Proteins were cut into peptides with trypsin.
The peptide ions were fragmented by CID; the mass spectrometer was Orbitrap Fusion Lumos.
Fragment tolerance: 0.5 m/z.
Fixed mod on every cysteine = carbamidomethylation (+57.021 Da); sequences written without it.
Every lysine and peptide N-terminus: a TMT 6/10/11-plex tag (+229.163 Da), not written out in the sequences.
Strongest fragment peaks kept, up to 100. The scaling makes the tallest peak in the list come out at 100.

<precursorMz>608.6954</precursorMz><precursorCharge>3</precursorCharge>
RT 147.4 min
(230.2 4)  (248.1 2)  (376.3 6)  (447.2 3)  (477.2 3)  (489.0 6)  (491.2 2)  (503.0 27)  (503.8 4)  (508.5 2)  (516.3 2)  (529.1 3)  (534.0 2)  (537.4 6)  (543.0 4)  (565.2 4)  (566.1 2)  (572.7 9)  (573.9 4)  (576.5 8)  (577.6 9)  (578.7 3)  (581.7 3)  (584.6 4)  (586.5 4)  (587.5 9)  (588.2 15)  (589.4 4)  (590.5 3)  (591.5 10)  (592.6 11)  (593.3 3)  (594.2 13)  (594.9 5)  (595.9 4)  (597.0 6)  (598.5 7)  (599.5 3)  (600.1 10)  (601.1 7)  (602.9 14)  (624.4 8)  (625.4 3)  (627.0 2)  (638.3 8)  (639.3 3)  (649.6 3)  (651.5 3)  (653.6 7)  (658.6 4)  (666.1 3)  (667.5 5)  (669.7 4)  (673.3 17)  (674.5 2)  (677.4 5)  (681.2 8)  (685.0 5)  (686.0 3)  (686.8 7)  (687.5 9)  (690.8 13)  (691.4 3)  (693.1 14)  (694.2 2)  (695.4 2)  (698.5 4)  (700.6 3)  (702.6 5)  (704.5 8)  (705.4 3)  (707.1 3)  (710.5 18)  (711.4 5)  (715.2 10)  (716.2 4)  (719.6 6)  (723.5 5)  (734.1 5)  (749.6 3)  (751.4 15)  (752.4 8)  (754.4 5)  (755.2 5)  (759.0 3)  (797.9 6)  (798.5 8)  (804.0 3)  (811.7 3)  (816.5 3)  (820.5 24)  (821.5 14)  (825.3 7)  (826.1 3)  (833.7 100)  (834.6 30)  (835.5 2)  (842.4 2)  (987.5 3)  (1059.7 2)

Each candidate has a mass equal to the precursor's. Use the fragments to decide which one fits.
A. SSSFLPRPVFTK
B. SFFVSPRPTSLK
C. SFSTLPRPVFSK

A; SSSFLPRPVFTK.

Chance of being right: 99%
Annotation: 477.2 y2, 491.2 b3, 503.0 b7++, 594.2 y8++, 602.9 prec-H2O+++, 624.4 y3, 625.4 y3 iso1, 638.3 b4, 639.3 b4 iso1, 723.5 y4, 751.4 b5, 752.4 b5 iso1, 820.5 y5, 821.5 y5 iso1